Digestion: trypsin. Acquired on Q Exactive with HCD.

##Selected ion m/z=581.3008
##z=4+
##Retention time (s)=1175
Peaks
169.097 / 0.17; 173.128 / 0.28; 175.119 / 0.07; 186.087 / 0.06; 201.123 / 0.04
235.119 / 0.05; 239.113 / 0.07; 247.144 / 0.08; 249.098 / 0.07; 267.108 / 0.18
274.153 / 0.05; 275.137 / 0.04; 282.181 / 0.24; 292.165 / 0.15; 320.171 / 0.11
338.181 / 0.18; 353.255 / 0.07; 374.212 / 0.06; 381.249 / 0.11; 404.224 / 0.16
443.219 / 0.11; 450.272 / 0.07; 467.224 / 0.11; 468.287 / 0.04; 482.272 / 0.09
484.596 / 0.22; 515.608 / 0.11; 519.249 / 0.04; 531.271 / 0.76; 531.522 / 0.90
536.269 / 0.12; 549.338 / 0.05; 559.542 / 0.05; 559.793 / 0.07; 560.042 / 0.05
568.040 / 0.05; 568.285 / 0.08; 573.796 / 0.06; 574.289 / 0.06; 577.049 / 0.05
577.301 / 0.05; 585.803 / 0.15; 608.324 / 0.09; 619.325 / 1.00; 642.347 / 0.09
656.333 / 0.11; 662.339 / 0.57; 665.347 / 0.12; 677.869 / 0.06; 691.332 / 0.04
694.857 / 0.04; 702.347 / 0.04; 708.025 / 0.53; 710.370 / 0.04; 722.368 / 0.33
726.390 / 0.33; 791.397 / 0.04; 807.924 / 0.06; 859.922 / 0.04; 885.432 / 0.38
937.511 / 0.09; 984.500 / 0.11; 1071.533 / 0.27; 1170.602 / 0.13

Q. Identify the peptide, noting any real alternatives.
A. SLHEPVDRLELARDTADATGR (prob. 99%)

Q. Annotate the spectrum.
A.
- 175.119: y(1)
- 404.224: y(4)
- 519.249: y(5)
- 691.332: y(7)
- 573.796: y(11)^2+
- 694.857: y(13)^2+
- 515.608: y(14)^3+
- 619.325: y(17)^3+
- 662.339: y(18)^3+
- 708.025: y(19)^3+
- 531.271: y(19)^4+
- 559.542: y(20)^4+
- 201.123: b(2)
- 338.181: b(3)
- 467.224: b(4)
- 320.171: b(3)-H2O
- 173.128: a(2)
- 531.522: y(19)^4+ 13C
- 559.793: y(20)^4+ 13C
- 560.042: y(20)^4+ 13C2
Further peaks fit a co-eluting peptide: KYPAIVSVYGGPHAQR (3+, m/z 581.65): b(2) 292.165, y(3) 374.212, y(5) 608.324, y(6) 665.347, y(7) 722.368, y(8) 885.432, y(9) 984.500, y(10) 1071.533, y(11) 1170.602